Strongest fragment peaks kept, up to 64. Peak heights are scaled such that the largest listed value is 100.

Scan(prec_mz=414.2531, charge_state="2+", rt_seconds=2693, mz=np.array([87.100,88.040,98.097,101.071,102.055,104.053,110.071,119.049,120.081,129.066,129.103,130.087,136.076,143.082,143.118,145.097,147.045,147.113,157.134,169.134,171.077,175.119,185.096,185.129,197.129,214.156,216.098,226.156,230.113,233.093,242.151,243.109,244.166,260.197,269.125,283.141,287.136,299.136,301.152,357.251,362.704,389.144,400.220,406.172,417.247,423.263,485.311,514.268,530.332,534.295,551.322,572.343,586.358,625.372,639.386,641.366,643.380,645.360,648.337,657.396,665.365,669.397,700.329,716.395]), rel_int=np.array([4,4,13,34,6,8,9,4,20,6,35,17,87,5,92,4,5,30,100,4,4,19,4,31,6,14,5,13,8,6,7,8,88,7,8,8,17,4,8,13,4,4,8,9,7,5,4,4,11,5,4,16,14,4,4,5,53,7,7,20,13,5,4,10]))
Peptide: ALASQLPK
Confidence in the match: 99%
Formula: C37H66N10O11; Theoretical neutral mass: 826.4913 Da; Precursor mass error: +0.5 ppm; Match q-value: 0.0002; Measured neutral mass: 826.492 Da
Ion assignments: y1 +K (147.113); y2 +P (244.166); y3 +L (357.251); y4 +Q (485.311); y5 +S (572.343); y6 +A (643.380); b2 +AL (185.129); y1-H2O (129.103); y1-NH3 (130.087); y2-H2O (226.156); y6-H2O (625.372); a2 (157.134); int ASQ-H2O (269.125); int ASQ (287.136); int LASQ (400.220); immonium Q (101.071)

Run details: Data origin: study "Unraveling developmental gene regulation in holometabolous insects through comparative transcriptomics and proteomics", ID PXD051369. Sample species: Bombyx mori. The sample: material: whole animal; time: pupa, day 3 post-pupation; stage: pupa. Digestion of the proteins employed trypsin. Fragmentation by HCD; spectra measured on Orbitrap Exploris 480.